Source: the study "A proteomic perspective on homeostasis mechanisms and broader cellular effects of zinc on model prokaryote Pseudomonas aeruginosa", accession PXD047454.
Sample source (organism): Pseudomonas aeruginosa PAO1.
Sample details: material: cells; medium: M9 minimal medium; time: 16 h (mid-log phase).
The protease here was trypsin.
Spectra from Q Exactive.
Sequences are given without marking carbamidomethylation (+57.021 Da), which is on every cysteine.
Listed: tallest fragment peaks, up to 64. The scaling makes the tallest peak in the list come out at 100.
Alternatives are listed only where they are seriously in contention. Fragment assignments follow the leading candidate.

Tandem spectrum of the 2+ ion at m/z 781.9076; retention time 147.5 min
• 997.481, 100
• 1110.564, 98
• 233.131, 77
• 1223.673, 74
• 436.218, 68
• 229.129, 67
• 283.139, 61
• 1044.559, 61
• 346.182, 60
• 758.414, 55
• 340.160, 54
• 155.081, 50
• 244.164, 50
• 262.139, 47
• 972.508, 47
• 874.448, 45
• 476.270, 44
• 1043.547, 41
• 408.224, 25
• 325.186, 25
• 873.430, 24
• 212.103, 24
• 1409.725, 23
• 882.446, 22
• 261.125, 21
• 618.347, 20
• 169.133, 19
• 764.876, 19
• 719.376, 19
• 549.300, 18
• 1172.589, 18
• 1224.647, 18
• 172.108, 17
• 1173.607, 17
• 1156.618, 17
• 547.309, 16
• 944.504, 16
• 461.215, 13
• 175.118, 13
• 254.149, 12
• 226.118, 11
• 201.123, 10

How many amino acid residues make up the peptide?
Its length is 15 residues.

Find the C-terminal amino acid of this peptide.
It is lysine (K).

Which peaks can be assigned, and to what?
y2 = 262.139, y4 = 476.270, y5 = 547.309, y6 = 618.347, y8 = 882.446, y9 = 997.481, y10 = 1110.564, b2 = 155.081, b3 = 212.103, b4 = 340.160, b5-NH3 = 436.218, b6-NH3 = 549.300, PGQ internal = 283.139

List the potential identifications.
* GPGQLIDYTAATLDK - near certain
Another precursor seems to contribute: M(ox)LQEAVDALLDNGR (2+, m/z 780.89): y1 = 175.118, b2 = 261.125, y3 = 346.182, y7 = 758.414, y9 = 972.508, y10 = 1043.547, y11 = 1172.589